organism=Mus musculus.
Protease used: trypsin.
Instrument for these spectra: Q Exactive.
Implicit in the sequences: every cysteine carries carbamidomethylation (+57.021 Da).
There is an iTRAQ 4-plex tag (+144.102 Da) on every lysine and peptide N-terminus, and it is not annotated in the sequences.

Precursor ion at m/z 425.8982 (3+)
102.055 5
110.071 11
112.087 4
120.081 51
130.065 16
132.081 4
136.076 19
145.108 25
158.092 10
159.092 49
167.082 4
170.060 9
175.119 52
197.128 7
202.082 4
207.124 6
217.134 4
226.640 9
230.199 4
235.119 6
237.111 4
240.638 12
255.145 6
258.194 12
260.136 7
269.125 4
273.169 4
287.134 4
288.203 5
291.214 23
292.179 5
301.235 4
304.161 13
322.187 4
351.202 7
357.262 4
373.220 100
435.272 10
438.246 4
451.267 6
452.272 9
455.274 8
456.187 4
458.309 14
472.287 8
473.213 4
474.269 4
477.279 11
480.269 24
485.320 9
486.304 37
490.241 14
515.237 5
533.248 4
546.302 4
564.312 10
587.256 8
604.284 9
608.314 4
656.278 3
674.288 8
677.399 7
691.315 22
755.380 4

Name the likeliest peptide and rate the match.
- LDLVSNWER | 99%

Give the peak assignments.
[(175.119, "y1"), (304.161, "y2"), (490.241, "y3"), (604.284, "y4"), (691.315, "y5"), (258.194, "b1"), (373.220, "b2"), (486.304, "b3"), (158.092, "y1-17"), (287.134, "y2-17"), (473.213, "y3-17"), (237.111, "y3-17^2"), (587.256, "y4-17"), (674.288, "y5-17"), (230.199, "a1"), (458.309, "a3"), (202.082, "SN internal"), (102.055, "imm E"), (112.087, "imm R-17"), (159.092, "imm W"), (145.108, "tag ion")]